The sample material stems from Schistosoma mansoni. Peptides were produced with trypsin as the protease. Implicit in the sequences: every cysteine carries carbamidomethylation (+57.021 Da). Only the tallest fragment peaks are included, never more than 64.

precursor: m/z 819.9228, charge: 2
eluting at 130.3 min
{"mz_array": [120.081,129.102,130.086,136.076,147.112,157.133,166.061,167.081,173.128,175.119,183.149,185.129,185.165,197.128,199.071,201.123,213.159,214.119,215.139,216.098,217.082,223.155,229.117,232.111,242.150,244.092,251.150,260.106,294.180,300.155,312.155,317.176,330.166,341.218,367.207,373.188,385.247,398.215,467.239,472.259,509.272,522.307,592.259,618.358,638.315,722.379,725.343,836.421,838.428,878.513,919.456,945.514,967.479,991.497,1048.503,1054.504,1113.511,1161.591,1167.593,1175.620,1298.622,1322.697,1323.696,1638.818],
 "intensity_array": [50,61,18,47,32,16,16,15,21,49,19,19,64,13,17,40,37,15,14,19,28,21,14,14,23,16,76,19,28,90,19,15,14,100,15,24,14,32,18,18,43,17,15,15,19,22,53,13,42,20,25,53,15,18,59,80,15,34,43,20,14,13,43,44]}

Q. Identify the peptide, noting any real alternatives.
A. {"VIQMISELSESQFK": "99%"}

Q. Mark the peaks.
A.
mz,ion
147.112,y1+
294.180,y2+
509.272,y4+
638.315,y5+
725.343,y6+
838.428,y7+
967.479,y8+
1054.504,y9+
1167.593,y10+
1298.622,y11+
213.159,b2+
341.218,b3+
472.259,b4+
129.102,y1-H2O+
130.086,y1-NH3+
185.165,a2+
312.155,ISE-H2O internal
330.166,ISE internal
373.188,IQM internal
120.081,imm F

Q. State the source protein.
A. HATPase_c domain-containing protein (A0A5K4FAB9), residues 461 to 474; it is shared, with other genes numbering 2.

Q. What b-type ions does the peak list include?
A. b2, b3 and b4.

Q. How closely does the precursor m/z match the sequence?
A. m/z calculated: 819.9240. Resulting error: -1.5 ppm.